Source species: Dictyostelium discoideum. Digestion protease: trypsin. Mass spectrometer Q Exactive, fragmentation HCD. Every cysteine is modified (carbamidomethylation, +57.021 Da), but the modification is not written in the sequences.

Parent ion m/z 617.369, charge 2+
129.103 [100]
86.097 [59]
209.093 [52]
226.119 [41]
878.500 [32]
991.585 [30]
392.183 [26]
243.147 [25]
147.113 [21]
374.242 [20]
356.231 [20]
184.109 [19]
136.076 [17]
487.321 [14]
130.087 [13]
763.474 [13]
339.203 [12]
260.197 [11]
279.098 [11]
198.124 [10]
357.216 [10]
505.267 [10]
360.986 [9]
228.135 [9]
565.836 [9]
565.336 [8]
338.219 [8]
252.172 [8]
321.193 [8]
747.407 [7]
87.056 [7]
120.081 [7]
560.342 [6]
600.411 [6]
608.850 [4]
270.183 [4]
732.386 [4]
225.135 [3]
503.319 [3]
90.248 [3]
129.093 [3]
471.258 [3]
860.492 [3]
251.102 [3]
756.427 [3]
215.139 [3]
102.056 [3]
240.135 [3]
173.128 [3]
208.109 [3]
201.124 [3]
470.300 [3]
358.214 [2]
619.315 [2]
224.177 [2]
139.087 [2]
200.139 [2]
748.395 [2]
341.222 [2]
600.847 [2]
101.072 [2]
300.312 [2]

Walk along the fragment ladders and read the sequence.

The precursor sits at m/z 617.369 with charge 2+, so the neutral mass is 1232.723 Da.

Beginning at water plus a proton (19.018), read the y ions from the C-terminus:
y1 147.113: +128.095 = K
y2 260.197: +113.084 = L/I
y3 374.242: +114.045 = N
y4 487.321: +113.079 = L/I
y5 600.411: +113.090 = L/I
y6 763.474: +163.063 = Y
y7 878.500: +115.026 = D
y8 991.585: +113.085 = L/I
Taking the last y ion from MH+ leaves 242.15 = a gap that may be E + L/I, or K + N (this step gives no order)

b ions: N-terminus first, starting mass one proton (1.007):
b2 243.147: +242.140 = a gap that may be E + L/I, or K + N (this step gives no order)
b3 356.231: +113.084 = L/I
b4 471.258: +115.027 = D
b6 747.407: +276.149 = a gap that may be L/I + Y (this step gives no order)
b7 860.492: +113.085 = L/I
End of the b ladder to MH+ - H2O: 355.23 = unidentified residues

These steps get as far as {242.140}LDYLLNLK, leaving the gaps open. Leu and Ile weigh the same, so both are written L.

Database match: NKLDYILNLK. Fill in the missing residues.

Gap 242.140 -> NK (242.138)
The whole peptide comes to 1232.713 Da, against 1232.723 measured.

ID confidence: 99%
Peaks accounted for: 147.113 y1 | 260.197 y2 | 374.242 y3 | 487.321 y4 | 600.411 y5 | 763.474 y6 | 878.500 y7 | 991.585 y8 | 560.342 y9++ | 243.147 b2 | 356.231 b3 | 471.258 b4 | 747.407 b6 | 860.492 b7 | 129.103 y1-H2O | 130.087 y1-NH3 | 357.216 y3-NH3 | 470.300 y4-NH3 | 225.135 b2-H2O | 226.119 b2-NH3 | 338.219 b3-H2O | 339.203 b3-NH3 | 87.056 a1 | 608.850 p-NH3++ | 200.139 int(LN-CO) | 228.135 int(LN) | 251.102 int(DY-CO) | 279.098 int(DY) | 341.222 int(ILN) | 392.183 int(LDY) | 505.267 int(LDYI) | 86.097 Imm-L/I | 136.076 Imm-Y